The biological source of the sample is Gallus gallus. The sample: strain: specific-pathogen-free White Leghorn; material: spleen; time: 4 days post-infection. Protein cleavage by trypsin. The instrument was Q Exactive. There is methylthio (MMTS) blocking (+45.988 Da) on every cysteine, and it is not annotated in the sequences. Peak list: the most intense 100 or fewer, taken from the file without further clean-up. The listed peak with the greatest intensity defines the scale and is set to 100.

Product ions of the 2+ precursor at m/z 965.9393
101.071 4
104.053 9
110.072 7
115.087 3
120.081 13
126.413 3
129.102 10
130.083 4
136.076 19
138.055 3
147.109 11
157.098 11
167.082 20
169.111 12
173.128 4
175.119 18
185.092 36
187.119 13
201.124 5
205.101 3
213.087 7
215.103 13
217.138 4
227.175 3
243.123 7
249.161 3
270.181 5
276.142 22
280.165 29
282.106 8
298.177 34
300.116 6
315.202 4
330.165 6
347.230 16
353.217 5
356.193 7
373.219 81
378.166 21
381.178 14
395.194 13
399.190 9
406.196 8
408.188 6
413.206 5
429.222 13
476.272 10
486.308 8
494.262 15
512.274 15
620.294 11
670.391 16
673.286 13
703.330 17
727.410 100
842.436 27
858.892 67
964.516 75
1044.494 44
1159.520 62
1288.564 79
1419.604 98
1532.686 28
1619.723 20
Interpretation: VDPSLMEDSDDGPSLPTR (confidence 99%)
Mods: none; Error: +0.8 ppm; Share of listed intensity explained: 71%; Bond coverage: 13 of 17; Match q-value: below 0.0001; Source protein: Protein RER1 (RER1, Q5ZHM5); Position in protein: 87-104; Measured neutral mass: 1929.864 Da
Peak labels:
mz,ion
104.053,immonium M
157.098,int. PS-CO
167.082,int. PS-H2O
173.128,int. SL-CO
175.119,y1+
185.092,int. PS
201.124,int. SL
213.087,int. DP
215.103,b2+
280.165,int. PSL-H2O
298.177,int. PSL
356.193,y3-NH3+
373.219,y3+
381.178,b4-H2O+
399.190,b4+
413.206,int. DPSL
486.308,y4+
494.262,b5-H2O+
512.274,b5+
670.391,y6+
673.286,int. PSLMED
727.410,y7+
842.436,y8+
858.892,y16++
1044.494,y10+
1159.520,y11+
1288.564,y12+
1419.604,y13+
1532.686,y14+
1619.723,y15+